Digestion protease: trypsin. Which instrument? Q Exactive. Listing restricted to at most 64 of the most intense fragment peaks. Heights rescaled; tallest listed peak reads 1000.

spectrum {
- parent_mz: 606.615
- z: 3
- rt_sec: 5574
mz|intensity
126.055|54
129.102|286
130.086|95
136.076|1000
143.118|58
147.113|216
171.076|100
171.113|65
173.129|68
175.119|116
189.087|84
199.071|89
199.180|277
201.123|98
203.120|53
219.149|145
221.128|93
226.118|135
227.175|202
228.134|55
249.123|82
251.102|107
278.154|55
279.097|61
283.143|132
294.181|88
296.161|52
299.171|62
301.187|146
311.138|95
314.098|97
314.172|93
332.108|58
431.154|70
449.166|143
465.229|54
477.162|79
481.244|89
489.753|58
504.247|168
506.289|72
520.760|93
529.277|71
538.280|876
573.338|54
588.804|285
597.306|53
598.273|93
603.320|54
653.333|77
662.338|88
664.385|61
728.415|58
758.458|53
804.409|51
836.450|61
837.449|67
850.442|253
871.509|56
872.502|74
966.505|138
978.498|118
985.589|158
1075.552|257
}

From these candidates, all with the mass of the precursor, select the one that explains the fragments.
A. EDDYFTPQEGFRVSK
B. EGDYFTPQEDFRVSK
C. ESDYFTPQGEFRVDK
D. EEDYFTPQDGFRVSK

Option C.

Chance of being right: 0.99
Peak labels:
  129.10 y1-H2O
  130.09 y1-NH3
  136.08 imm(Y)
  147.11 y1
  189.09 a2
  199.07 b2-H2O
  221.13 int(FT-CO)
  226.12 int(PQ)
  249.12 int(FT)
  251.10 int(DY-CO)
  279.10 int(DY)
  283.14 int(YF-CO)
  311.14 int(YF)
  314.10 b3-H2O
  332.11 b3
  477.16 b4-H2O
  481.24 y8-NH3(2+)
  489.75 y8(2+)
  529.28 y9-H2O(2+)
  538.28 y9(2+)
  588.80 y10(2+)
  653.33 y11-H2O(2+)
  662.34 y11(2+)
  850.44 y7
  978.50 y8
  1075.55 y9